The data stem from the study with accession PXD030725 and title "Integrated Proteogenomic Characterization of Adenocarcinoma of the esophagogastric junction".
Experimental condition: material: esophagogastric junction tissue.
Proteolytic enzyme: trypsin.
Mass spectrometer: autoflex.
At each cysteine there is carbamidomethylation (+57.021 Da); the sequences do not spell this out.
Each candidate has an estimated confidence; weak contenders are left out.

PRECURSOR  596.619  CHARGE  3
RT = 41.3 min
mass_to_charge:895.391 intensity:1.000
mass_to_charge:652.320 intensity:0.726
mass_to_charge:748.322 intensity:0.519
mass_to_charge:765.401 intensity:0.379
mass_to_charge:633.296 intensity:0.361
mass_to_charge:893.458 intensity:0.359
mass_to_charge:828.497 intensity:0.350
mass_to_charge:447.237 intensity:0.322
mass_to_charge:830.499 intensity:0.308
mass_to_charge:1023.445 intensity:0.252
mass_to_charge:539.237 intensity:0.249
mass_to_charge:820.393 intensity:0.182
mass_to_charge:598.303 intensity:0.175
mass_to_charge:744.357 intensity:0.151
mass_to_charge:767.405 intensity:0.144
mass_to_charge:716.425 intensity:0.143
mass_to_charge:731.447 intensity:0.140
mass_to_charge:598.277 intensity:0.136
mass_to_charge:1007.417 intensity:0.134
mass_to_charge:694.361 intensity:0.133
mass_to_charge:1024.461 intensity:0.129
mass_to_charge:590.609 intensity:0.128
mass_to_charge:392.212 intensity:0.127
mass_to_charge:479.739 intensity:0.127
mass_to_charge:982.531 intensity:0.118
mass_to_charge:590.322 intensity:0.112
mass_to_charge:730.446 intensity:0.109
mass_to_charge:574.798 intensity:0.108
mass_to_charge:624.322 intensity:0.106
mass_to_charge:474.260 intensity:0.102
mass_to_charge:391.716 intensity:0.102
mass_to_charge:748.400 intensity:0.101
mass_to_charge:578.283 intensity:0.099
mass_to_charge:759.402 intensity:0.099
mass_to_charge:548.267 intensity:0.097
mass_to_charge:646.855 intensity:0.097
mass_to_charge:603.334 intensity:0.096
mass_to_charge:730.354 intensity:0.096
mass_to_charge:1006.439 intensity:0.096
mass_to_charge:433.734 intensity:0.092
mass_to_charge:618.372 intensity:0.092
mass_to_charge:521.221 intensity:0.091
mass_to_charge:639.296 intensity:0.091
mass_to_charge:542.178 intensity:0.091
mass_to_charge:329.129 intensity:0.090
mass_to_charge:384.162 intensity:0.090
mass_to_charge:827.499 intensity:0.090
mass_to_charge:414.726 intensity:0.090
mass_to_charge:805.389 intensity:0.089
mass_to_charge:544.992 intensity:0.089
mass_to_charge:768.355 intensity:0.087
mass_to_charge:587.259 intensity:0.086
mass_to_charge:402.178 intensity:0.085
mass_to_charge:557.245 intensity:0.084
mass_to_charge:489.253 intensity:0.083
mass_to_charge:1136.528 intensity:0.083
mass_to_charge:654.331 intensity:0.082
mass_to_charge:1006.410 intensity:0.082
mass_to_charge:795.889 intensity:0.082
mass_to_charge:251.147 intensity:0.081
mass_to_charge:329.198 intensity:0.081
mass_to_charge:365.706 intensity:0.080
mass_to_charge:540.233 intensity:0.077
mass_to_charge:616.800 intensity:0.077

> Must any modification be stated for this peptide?
No, none to report.

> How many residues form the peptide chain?
15 amino acid residues.

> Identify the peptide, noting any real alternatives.
YHTHLLQFDGEGGWK
Est. probability: 0.99

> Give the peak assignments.
251.147  int. HL
384.162  b3-H2O
402.178  b3
447.237  y4
489.253  int. HTHL
521.221  b4-H2O
539.237  b4
578.283  b9 2+
590.609  prec-H2O 3+
598.277  b10-NH3 2+
616.800  y11-NH3 2+
624.322  a5
633.296  y6
652.320  b5
744.357  y13 2+
748.322  y7
765.401  b6
893.458  b7
895.391  y8
1006.439  y9-NH3
1023.445  y9
1136.528  y10